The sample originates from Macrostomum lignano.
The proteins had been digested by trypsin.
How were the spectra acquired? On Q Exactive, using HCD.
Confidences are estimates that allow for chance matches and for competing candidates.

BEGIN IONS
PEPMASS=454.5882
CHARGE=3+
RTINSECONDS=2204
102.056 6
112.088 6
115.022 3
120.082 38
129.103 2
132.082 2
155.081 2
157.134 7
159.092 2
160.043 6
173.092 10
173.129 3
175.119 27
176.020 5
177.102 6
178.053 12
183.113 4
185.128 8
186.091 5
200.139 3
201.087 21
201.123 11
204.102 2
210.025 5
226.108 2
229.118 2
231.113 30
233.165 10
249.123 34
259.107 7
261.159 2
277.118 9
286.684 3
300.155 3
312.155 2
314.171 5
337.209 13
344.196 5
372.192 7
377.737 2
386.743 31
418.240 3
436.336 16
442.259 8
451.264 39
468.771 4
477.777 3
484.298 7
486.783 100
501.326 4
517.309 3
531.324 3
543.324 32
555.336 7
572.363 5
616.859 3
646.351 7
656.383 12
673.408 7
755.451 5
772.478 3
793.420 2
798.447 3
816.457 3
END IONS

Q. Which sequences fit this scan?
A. EFIAEVTAGLRR (99%)

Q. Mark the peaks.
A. 486.783 = y9²⁺ | 451.264 = y8²⁺ | 120.082 = imm. F | 249.123 = a2 | 543.324 = y10²⁺ | 386.743 = y7²⁺ | 175.119 = y1 | 201.087 = int(AE) | 337.209 = y6²⁺ | 656.383 = y6-NH3 | 201.123 = int(VT) | 173.092 = int(TA) | 233.165 = int(FI-CO) | 277.118 = b2 | 442.259 = y8-H2O²⁺ | 185.128 = int(IA) | 259.107 = b2-H2O | 484.298 = y4-NH3 | 157.134 = int(IA-CO) | 555.336 = y5-NH3 | 673.408 = y6 | 372.192 = b3-H2O | 102.056 = a1 | 112.088 = imm. R-NH3 | 755.451 = y7-NH3 | 572.363 = y5 | 314.171 = int(IAE) | 501.326 = y4 | 183.113 = int(VT-H2O) | 616.859 = y11²⁺ | 477.777 = y9-H2O²⁺ | 173.129 = int(VT-CO) | 300.155 = int(AEV) | 772.478 = y7 | 286.684 = y5²⁺ | 377.737 = y7-H2O²⁺ | 261.159 = int(FI) | 229.118 = int(EV) | 155.081 = int(TA-H2O)

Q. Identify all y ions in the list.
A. y1, y4, y5, y6, y7, y8, y9, y10 and y11.

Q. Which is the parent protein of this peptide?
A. VWFD domain-containing protein (BOX15_Mlig008746g5, A0A267G4B8), residues 612 to 623 (shared; other genes: 2).

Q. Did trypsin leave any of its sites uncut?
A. 1, located after R11.

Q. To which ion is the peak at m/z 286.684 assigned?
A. Assignment for m/z 286.684: y5²⁺, i.e. the last 5 residues (AGLRR), charge 2+.